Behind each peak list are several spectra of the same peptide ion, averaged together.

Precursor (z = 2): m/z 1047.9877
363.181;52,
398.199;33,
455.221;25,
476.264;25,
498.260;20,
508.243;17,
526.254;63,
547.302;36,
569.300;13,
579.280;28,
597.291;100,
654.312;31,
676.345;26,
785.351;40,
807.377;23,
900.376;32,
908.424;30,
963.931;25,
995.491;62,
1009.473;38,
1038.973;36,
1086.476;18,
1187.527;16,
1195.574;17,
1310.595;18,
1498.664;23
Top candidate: PASAAGAAGMDSVTTMEAISEK
Chance of being right: 99%
Other possibilities: none close
PTMs: none
Elemental formula: C85H143N23O34S2
Calculated mass: 2093.9609 Da
Residues the ladder does not order: P1-A2, S3-A5, S12-V13, S20-K22
Fragment assignments:
m/z 363.181: y(3)+
m/z 398.199: b(5)+
m/z 455.221: b(6)+
m/z 476.264: y(4)+
m/z 498.260: a(7)+
m/z 508.243: b(7)-H2O+
m/z 526.254: b(7)+
m/z 547.302: y(5)+
m/z 569.300: a(8)+
m/z 579.280: b(8)-H2O+
m/z 597.291: b(8)+
m/z 654.312: b(9)+
m/z 676.345: y(6)+
m/z 785.351: b(10)+
m/z 807.377: y(7)+
m/z 900.376: b(11)+
m/z 908.424: y(8)+
m/z 963.931: y(20)++
m/z 1009.473: y(9)+
m/z 1038.973: precursor-H2O++
m/z 1086.476: b(13)+
m/z 1187.527: b(14)+
m/z 1195.574: y(11)+
m/z 1310.595: y(12)+
m/z 1498.664: y(14)+

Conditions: The material is from Zea mays. MS/MS fragmentation: CID.